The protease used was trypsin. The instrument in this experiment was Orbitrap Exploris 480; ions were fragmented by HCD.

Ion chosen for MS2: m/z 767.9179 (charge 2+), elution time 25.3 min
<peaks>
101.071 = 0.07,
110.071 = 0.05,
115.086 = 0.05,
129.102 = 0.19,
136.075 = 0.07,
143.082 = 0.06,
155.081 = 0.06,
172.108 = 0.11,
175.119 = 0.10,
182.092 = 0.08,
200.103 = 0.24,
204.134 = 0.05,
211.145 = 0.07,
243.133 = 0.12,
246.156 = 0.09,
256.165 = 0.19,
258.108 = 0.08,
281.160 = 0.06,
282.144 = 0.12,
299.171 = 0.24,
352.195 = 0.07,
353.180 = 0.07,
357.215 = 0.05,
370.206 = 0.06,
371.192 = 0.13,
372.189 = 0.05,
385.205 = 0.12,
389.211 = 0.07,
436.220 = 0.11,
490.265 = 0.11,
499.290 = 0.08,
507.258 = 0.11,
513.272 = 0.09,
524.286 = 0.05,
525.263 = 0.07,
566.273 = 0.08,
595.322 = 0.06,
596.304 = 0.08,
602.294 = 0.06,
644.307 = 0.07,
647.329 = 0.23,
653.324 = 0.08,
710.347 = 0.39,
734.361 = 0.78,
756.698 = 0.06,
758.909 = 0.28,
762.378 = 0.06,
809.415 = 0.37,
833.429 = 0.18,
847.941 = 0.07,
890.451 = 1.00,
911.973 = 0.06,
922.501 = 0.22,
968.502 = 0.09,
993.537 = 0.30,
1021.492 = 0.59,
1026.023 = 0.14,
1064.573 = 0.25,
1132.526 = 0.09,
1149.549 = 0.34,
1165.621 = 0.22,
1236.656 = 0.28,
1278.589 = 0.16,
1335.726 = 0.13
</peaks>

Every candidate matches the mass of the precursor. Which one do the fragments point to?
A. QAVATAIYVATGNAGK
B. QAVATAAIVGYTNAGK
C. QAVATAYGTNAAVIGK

B, that is, QAVATAAIVGYTNAGK. Totals of matched b and y ions: 10 for A, 15 for B and 10 for C.

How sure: 99%
Peak identities:
710.347 y7
809.415 y8
993.537 y10
1236.656 y13
758.909 parent-H2O 2+
1064.573 y11
299.171 b3
200.103 b2
922.501 y9
1165.621 y12
129.102 y1-H2O
1335.726 y14
282.144 b3-NH3
490.265 y5
172.108 a2
653.324 y6
596.304 b7-NH3
182.092 b2-H2O
101.071 a1
353.180 b4-NH3
352.195 b4-H2O
525.263 b6-NH3
136.075 immonium Y
389.211 y4
370.206 b4
281.160 b3-H2O
595.322 b7-H2O
204.134 y2
372.189 y4-NH3
357.215 int TAAI
524.286 b6-H2O
Probable second peptide in the scan: AALEQMGVSGNMVAR (2+), giving b2 143.082, y1 175.119, y2 246.156, b3 256.165, b4 385.205, b6 644.307, y6 647.329, y7 734.361, y8 833.429, y9 890.451, y10 1021.492, y11 1149.549, y12 1278.589